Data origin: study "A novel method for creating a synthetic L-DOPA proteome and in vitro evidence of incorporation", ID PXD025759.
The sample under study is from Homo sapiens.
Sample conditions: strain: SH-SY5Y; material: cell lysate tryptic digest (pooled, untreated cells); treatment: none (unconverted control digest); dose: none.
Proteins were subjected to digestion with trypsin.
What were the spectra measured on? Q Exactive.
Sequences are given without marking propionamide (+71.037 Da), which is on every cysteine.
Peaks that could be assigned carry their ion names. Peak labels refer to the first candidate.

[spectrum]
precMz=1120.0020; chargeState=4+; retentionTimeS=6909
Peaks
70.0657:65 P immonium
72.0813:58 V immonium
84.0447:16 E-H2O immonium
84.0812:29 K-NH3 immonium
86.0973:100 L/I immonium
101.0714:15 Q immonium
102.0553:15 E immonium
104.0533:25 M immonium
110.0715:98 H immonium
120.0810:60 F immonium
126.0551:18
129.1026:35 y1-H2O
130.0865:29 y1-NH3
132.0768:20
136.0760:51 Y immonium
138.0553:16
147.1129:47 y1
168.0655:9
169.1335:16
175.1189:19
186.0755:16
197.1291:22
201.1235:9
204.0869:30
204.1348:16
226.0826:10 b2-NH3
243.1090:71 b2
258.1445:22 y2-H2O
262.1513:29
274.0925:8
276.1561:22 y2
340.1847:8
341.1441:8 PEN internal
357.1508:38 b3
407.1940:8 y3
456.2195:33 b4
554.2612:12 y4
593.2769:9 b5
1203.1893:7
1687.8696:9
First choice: NQNVHMESEVYDTPENIVHGSGSQLFDHVAECLGDFMEK
P(correct): 60%